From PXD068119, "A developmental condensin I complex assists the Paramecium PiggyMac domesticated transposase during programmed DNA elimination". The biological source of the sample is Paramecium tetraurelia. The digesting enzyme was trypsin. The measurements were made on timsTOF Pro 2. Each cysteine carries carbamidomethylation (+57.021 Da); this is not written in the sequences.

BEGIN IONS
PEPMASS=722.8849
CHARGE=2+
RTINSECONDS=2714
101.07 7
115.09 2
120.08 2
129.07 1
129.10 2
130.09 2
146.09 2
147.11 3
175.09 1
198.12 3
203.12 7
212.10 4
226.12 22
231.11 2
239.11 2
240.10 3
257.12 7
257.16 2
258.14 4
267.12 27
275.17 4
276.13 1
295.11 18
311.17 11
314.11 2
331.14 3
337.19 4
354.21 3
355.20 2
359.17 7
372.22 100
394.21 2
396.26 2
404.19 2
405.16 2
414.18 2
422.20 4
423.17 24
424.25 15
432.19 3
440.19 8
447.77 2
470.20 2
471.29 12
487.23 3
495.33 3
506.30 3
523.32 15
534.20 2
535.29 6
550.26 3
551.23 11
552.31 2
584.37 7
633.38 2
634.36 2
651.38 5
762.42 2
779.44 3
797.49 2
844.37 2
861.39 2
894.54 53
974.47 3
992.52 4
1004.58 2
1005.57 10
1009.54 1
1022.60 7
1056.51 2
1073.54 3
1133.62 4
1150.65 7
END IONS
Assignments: 372.22 (y3) | 894.54 (y8) | 267.12 (a2) | 423.17 (b3) | 226.12 (QP internal) | 295.11 (b2) | 523.32 (PNVLV internal) | 424.25 (PNVL internal) | 471.29 (y4) | 551.23 (b4) | 311.17 (PNV internal) | 1005.57 (y9-NH3) | 101.07 (imm(Q)) | 257.12 (QQ internal) | 359.17 (b3-CH4SO) | 1022.60 (y9) | 1150.65 (y10) | 584.37 (y5) | 212.10 (PN internal) | 1133.62 (y10-NH3) | 258.14 (y2-NH3) | 275.17 (y2) | 1073.54 (b9) | 974.47 (b8) | 354.21 (y3-H2O) | 487.23 (b4-CH4SO) | 198.12 (QP-CO internal) | 147.11 (y1) | 231.11 (b2-CH4SO) | 257.16 (y2-H2O) | 797.49 (y7) | 1056.51 (b9-NH3) | 120.08 (imm(F)) | 861.39 (b7) | 534.20 (b4-NH3) | 404.19 (FQQ internal) | 355.20 (y3-NH3) | 844.37 (b7-NH3) | 405.16 (b3-H2O) | 447.77 (y8++) | 130.09 (y1-NH3) | 129.10 (y1-H2O) | 276.13 (FQ internal) | 1009.54 (b9-CH4SO)
Candidate: M(ox)FQQPNVLVPQK (very high)
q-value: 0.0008
Stretches of unproven order: M1-F2, N6-V7